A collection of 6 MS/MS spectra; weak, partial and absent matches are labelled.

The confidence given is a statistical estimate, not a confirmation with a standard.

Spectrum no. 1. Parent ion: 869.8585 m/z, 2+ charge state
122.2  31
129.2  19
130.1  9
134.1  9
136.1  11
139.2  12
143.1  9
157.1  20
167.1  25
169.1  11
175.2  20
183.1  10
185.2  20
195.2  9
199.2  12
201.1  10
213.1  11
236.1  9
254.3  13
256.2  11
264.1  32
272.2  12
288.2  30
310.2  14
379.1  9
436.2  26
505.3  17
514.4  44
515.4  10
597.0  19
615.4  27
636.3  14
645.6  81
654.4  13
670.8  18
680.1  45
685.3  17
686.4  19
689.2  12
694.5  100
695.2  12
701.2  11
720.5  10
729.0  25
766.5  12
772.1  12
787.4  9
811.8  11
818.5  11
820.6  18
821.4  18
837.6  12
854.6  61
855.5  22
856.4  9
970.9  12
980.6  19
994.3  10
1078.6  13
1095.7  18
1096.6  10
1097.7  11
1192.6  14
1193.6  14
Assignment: SPS[+79.9663]PPDGS[+79.9663]PAATPEIR (confidence 0.80); alternatively S[+79.9663]PSPPDGS[+79.9663]PAATPEIR (confidence 0.15)
The peaks do not settle the modification site.
Species: Homo sapiens | Neutral mass: 1737.702 Da
Interpreted peaks, assuming the first: 175.2 y1; 288.2 y2; 514.4 y4; 615.4 y5; 686.4 y6; 854.6 y8; 1078.6 y10; 1193.6 y11; 694.5 y13 2+; 185.2 b2; 980.6 y10-H3PO4; 1095.7 y11-H3PO4; 1192.6 y12-H3PO4; 645.6 y13-H3PO4 2+; 729.0 y14-H3PO4 2+; 167.1 b2-H2O; 157.1 a2 or y1-H2O; 515.4 y4 isotope; 855.5 y8 isotope; 1096.6 y11-H3PO4 isotope

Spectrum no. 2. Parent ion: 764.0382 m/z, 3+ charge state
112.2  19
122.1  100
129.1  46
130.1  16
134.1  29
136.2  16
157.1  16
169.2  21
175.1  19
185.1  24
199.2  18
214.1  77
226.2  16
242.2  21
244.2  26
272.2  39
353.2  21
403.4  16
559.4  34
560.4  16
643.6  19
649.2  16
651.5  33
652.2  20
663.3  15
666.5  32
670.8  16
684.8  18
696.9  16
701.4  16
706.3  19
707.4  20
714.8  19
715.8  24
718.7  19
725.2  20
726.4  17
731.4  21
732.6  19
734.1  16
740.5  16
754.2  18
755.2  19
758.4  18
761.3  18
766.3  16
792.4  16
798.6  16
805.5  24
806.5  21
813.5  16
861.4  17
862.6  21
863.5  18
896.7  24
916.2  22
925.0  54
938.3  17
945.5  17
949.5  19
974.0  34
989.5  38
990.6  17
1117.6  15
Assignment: no confident match
Neutral mass: 2289.093 Da

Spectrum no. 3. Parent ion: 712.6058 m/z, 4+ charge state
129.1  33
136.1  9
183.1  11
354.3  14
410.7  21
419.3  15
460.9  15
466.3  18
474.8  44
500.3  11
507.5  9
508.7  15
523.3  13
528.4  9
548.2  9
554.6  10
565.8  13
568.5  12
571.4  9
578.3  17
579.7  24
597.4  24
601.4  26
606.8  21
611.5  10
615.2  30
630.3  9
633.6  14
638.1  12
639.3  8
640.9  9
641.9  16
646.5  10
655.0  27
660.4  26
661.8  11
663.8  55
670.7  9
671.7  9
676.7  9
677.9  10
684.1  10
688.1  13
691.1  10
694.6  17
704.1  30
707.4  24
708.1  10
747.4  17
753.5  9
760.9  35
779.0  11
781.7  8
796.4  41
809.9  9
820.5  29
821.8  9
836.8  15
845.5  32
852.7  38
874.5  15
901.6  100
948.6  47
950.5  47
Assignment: KLAAGHELQPLAIVDQRPSS[+79.9663]RASS[+79.9663]R (confidence 0.35); alternatively KLAAGHELQPLAIVDQRPS[+79.9663]SRASS[+79.9663]R (confidence 0.35); alternatively KLAAGHELQPLAIVDQRPSS[+79.9663]RAS[+79.9663]SR (confidence 0.10); alternatively KLAAGHELQPLAIVDQRPS[+79.9663]SRAS[+79.9663]SR (confidence 0.10)
The peaks do not settle the modification site.
Species: Homo sapiens | Neutral mass: 2846.394 Da
Interpreted peaks, assuming the first: 500.3 y4; 646.5 y10 2+; 753.5 y12 2+; 809.9 y13 2+; 845.5 y14 2+; 950.5 y16 2+; 578.3 b6; 707.4 b7; 354.3 b7 2+; 820.5 b8; 948.6 b9; 474.8 b9 2+; 523.3 b10 2+; 615.2 b12 2+; 779.0 b15 2+; 760.9 y13-H3PO4 2+; 796.4 y14-H3PO4 2+; 410.7 b8 2+ or b12 3+; 704.1 y11 2+ or y12-H3PO4 2+

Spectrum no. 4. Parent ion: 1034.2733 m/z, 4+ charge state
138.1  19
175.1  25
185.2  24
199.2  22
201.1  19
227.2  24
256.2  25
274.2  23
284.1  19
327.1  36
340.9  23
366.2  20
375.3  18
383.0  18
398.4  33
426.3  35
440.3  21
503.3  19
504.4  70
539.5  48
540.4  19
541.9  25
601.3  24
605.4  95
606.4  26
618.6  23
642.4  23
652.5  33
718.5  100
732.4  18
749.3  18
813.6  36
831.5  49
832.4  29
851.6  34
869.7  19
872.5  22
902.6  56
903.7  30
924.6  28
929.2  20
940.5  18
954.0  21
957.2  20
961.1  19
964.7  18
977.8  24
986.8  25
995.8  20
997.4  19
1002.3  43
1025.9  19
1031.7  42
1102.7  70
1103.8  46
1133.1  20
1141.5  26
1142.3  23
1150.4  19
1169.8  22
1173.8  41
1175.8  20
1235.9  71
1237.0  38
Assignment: ALAAVLLQALDRPAS[+79.9663]PPAPSGSQQGPEEEAAEALLTETVR (confidence 0.70); alternatively ALAAVLLQALDRPASPPAPSGS[+79.9663]QQGPEEEAAEALLTETVR (confidence 0.15); alternatively ALAAVLLQALDRPASPPAPS[+79.9663]GSQQGPEEEAAEALLTETVR (confidence 0.15)
The peaks do not settle the modification site.
Species: Homo sapiens | Neutral mass: 4133.064 Da
Interpreted peaks, assuming the first: 175.1 y1; 274.2 y2; 375.3 y3; 504.4 y4; 605.4 y5; 718.5 y6; 831.5 y7; 902.6 y8; 1031.7 y9; 1102.7 y10; 1173.8 y11; 1150.4 y22 2+; 185.2 b2; 256.2 b3; 327.1 b4; 426.3 b5; 539.5 b6; 652.5 b7; 851.6 b9; 964.7 b10; 1235.9 b12; 618.6 b12 2+; 869.7 b18-H3PO4 2+; 540.4 b6 isotope; 606.4 y5 isotope; 832.4 y7 isotope; 903.7 y8 isotope; 1103.8 y10 isotope; 1237.0 b12 isotope

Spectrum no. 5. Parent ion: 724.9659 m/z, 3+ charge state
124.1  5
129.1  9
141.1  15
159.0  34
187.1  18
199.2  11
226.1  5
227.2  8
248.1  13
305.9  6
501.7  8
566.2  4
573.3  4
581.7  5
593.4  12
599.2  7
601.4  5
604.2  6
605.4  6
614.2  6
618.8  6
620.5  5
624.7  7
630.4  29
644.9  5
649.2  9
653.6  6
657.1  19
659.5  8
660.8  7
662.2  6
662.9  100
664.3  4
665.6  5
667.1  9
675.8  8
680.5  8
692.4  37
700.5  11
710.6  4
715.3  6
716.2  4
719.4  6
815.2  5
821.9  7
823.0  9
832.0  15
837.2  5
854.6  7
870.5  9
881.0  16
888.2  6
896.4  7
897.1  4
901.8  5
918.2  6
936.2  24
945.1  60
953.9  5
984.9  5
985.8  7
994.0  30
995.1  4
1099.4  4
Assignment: GEPENEEKEENKS[+79.9663]SEETK (confidence 0.80); alternatively GEPENEEKEENKSS[+79.9663]EETK (confidence 0.15)
The peaks do not settle the modification site.
Species: Homo sapiens | Neutral mass: 2171.876 Da
Interpreted peaks, assuming the first: 248.1 y2; 593.4 y5; 501.7 y8 2+; 566.2 y9 2+; 881.0 y14 2+; 994.0 y16 2+; 662.9 y16 3+; 187.1 b2; 129.1 y1-H2O; 662.2 y6-H3PO4; 710.6 y12-H3PO4 2+; 832.0 y14-H3PO4 2+; 159.0 a2; 945.1 y16-H3PO4 2+ or y15 2+; 692.4 precursor-H3PO4 3+

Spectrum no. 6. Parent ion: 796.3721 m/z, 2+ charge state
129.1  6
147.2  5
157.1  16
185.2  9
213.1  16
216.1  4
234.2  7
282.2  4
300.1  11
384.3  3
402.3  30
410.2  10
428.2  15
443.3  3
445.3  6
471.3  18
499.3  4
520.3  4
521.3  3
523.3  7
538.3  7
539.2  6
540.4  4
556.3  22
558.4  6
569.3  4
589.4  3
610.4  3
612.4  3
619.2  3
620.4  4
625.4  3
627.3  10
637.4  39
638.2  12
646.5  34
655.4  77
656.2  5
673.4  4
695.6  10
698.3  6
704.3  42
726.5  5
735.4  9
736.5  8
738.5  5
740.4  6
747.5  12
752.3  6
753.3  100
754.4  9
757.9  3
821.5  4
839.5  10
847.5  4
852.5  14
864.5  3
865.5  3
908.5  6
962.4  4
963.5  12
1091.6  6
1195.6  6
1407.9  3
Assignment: ALPDSQQVPSS[+79.9663]PASK (confidence 0.98)
Error: +0.4 ppm | Species: Homo sapiens | Neutral mass: 1590.730 Da
Interpreted peaks: 147.2 y1; 234.2 y2; 402.3 y4; 569.3 y5; 753.3 y7; 852.5 y8; 1195.6 y11; 704.3 y13 2+; 185.2 b2; 282.2 b3; 612.4 b6; 740.4 b7; 839.5 b8; 129.1 y1-H2O; 216.1 y2-H2O; 384.3 y4-H2O; 471.3 y5-H3PO4; 558.4 y6-H3PO4; 655.4 y7-H3PO4; 735.4 y7-H2O; 962.4 y9-H2O; 963.5 y9-NH3; 695.6 y13-H2O 2+; 821.5 b8-H2O; 157.1 a2; 908.5 a9; 747.5 precursor-H3PO4 2+

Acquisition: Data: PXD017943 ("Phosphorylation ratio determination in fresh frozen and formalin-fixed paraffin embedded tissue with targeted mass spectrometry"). This one is from Homo sapiens. The instrument used was Orbitrap Fusion Lumos. Expect fragment mass errors of up to 0.5 m/z.